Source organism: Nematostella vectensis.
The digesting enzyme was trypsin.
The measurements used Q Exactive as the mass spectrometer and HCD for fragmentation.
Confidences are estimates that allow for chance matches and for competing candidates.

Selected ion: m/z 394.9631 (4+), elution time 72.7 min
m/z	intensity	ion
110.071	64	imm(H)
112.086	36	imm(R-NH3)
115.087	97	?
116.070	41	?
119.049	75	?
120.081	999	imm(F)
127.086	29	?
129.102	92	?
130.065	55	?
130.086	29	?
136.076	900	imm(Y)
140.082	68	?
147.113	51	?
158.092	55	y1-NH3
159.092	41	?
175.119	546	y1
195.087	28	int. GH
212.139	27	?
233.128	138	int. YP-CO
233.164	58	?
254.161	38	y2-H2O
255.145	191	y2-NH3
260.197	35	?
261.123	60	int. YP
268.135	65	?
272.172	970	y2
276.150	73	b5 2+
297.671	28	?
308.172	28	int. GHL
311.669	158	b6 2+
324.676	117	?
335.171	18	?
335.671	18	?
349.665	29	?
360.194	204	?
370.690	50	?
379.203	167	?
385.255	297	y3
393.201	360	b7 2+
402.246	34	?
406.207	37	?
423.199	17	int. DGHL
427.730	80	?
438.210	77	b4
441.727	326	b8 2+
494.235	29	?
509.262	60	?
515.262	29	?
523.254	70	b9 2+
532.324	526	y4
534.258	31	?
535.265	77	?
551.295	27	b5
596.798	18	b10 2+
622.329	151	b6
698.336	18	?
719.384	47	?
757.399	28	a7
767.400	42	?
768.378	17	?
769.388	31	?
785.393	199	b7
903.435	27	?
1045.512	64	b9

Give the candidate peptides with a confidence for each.
KDGHLAYPYFIPR (confidence 99%)

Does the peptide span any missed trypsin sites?
1, on the C-terminal side of K1.

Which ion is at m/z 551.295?
At m/z 551.295 the ion is b5, which denotes the first 5 residues (KDGHL), charge 1+.